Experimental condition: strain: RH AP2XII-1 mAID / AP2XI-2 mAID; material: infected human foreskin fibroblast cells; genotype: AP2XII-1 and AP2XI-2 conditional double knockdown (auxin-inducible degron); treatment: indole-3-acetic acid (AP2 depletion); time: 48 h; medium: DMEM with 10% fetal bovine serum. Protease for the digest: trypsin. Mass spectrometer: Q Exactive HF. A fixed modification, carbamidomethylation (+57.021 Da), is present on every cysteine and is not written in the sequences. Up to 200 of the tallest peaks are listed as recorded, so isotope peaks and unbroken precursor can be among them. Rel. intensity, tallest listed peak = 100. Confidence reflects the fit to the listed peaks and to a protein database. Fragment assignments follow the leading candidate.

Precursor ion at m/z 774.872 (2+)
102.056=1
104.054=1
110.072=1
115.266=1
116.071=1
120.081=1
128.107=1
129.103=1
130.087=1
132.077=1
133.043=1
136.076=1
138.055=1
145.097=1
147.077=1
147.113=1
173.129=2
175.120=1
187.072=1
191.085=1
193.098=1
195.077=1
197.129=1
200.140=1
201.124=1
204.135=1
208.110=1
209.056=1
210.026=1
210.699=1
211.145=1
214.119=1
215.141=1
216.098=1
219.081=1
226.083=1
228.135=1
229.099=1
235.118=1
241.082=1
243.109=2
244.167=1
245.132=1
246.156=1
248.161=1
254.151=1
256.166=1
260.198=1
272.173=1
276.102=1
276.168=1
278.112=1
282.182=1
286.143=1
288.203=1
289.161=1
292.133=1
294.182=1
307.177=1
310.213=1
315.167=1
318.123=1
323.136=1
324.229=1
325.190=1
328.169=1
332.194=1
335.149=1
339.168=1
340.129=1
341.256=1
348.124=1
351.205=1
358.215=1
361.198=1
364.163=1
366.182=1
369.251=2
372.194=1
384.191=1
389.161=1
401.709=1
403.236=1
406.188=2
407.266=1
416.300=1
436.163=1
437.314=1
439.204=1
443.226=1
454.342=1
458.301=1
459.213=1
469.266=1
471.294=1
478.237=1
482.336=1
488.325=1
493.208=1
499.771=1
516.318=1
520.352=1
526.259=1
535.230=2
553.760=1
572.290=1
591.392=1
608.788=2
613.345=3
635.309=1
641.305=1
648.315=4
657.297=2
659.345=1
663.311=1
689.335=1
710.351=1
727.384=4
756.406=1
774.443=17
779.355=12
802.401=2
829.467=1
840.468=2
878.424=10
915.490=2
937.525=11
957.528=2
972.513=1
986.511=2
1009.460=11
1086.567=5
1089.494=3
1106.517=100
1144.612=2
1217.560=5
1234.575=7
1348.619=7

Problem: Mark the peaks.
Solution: 175.120 y1 +R | 335.149 y2 +C | 406.188 y3 +A | 535.230 y4 +E | 648.315 y5 +L | 779.355 y6 +M | 878.424 y7 +V | 1009.460 y8 +M | 1106.517 y9 +P | 553.760 y9^2 | 1234.575 y10 +Q | 1348.619 y11 +N | 201.124 b2 +SI | 315.167 b3 +N | 443.226 b4 +Q | 318.123 y2-NH3 | 389.161 y3-NH3 | 1089.494 y9-NH3 | 1217.560 y10-NH3 | 608.788 y10-H2O^2 | 173.129 a2 | 200.140 internal IN-CO | 228.135 internal IN | 229.099 internal PM | 243.109 internal NQ | 245.132 internal ML | 328.169 internal PMV | 459.213 internal PMVM | 572.290 internal PMVML | 102.056 Imm-E | 104.054 Imm-M | 133.043 Imm-C(cam)

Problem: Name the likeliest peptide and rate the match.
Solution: SINQPMVMLEACR
Certainty: 0.99

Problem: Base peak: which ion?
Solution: It is y9 at m/z 1106.517: the last 9 residues (PMVMLEACR), charge 1+.

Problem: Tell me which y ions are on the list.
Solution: y1, y2, y3, y4, y5, y6, y7, y8, y9, y10 and y11.

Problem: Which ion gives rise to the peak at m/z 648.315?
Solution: The m/z 648.315 peak is y5, meaning the last 5 residues (LEACR), charge 1+.

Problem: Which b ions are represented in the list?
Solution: b2, b3 and b4.